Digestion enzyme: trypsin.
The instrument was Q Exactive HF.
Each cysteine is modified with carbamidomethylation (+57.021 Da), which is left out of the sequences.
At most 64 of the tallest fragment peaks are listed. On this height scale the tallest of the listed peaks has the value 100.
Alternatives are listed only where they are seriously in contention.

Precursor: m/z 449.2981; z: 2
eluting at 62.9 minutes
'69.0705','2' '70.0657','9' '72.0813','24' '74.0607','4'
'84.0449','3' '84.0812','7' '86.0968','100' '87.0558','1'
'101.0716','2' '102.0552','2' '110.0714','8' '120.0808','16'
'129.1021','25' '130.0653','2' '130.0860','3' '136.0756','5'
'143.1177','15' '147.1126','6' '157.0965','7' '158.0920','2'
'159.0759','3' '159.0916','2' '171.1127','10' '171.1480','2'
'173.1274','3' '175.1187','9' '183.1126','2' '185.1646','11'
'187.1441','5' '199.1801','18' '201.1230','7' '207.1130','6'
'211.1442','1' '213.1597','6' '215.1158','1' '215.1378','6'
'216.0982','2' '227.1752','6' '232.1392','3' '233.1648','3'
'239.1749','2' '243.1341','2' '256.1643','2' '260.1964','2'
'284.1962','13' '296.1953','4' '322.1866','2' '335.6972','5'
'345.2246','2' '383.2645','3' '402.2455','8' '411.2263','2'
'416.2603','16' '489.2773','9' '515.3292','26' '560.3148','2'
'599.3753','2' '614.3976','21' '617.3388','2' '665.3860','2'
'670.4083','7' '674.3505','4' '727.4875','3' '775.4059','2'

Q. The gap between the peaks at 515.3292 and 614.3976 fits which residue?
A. The gap equals 99.0684 and corresponds to valine (V), which has a residue mass of 99.0684.

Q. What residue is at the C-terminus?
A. R = arginine.

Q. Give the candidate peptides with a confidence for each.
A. GLIVVGLAR (confident, 99%)

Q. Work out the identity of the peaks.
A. 72.0813 imm(V), 86.0968 imm(L/I), 143.1177 a2, 158.0920 y1-NH3, 171.1127 b2, 175.1187 y1, 185.1646 int. IV-CO, 199.1801 int. LI-CO, 213.1597 int. IV, 227.1752 int. LI, 284.1962 b3, 383.2645 b4, 416.2603 y4, 515.3292 y5, 614.3976 y6, 727.4875 y7
Another precursor seems to contribute: GVVTLVTGGASGLGR/3 at m/z 448.59, with 157.0965 b2, 232.1392 y2, 256.1643 b3, 345.2246 y3, 402.2455 y4, 489.2773 y5, 560.3148 y6, 617.3388 y7, 670.4083 b7, 775.4059 y9